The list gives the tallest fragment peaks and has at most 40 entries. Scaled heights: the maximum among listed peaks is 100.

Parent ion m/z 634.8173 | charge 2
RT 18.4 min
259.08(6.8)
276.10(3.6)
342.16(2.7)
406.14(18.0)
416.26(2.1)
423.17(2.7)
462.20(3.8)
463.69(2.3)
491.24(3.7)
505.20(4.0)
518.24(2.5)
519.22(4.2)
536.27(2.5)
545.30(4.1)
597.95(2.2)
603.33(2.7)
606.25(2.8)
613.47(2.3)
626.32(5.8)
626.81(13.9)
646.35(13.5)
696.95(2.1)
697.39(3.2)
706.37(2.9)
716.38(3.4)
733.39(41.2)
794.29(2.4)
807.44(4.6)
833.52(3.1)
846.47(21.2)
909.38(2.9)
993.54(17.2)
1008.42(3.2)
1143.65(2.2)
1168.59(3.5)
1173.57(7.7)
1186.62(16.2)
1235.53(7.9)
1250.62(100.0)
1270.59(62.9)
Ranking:
  QM(+15.99)FLSTELQR [near certain]
Chemical formula: C54H89N15O18S | Theoretical neutral mass: 1267.6231 Da | Explained intensity: 30% | Bonds covered: 6 of 9 | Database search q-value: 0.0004 | Protein: Transcription elongation factor, mitochondrial (TEFM, Q96QE5) | Protein positions: 327-336 | Taxon: Homo sapiens
Fragment annotation:
276.10 b2
406.14 b3-NH3
416.26 y3
423.17 b3
545.30 y4
646.35 y5
733.39 y6
846.47 y7
993.54 y8

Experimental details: The study covers Caenorhabditis elegans and Homo sapiens. Sample conditions: strain: Flp-In T-REx 293 (HEK293-derived). Proteins were proteolysed with trypsin. The instrument was timsTOF Pro.